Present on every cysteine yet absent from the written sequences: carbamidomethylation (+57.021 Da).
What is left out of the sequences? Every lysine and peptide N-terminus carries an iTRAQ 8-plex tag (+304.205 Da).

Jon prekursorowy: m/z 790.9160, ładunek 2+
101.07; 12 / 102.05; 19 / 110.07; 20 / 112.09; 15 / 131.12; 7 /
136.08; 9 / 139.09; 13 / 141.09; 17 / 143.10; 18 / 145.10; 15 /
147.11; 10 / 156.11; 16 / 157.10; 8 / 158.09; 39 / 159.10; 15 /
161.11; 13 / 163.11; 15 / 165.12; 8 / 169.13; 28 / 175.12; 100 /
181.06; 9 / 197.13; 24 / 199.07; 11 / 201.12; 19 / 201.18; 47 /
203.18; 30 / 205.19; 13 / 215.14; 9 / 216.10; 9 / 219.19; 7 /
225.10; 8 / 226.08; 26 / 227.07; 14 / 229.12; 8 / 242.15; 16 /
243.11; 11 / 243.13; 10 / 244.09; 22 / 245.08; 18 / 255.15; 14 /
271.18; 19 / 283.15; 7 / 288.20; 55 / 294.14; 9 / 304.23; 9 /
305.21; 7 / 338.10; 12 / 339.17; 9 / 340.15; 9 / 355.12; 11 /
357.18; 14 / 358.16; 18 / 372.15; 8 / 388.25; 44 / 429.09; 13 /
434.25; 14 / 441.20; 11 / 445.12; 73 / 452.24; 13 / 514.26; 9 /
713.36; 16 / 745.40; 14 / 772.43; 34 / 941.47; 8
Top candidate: M[Oxidation]IEDLQNELR (high)
Explained intensity: 33%
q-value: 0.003
Source protein: Structural maintenance of chromosomes protein 5 (Smc5, A0ABK0LTW9)
Interpreted peaks: Imm-Q 101.07; Imm-E 102.05; Imm-R-NH3 112.09; y1-NH3 158.09; y1 175.12; y2-NH3 271.18; y2 288.20; whole tag 305.21; int. IED-H2O 340.15; int. DLQ 357.18; int. IED 358.16; int. QNE 372.15; b1 452.24; y4-NH3 514.26; b4-CH4SO 745.40; y6 772.43

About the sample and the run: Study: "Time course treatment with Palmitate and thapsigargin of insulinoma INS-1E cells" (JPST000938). Material from Rattus rattus was analysed. Recorded for this sample: material: INS-1E insulinoma cells; strain: INS-1E. For digestion, trypsin was used. The mass spectrometer used was LTQ Orbitrap Velos, with HCD as the fragmentation method.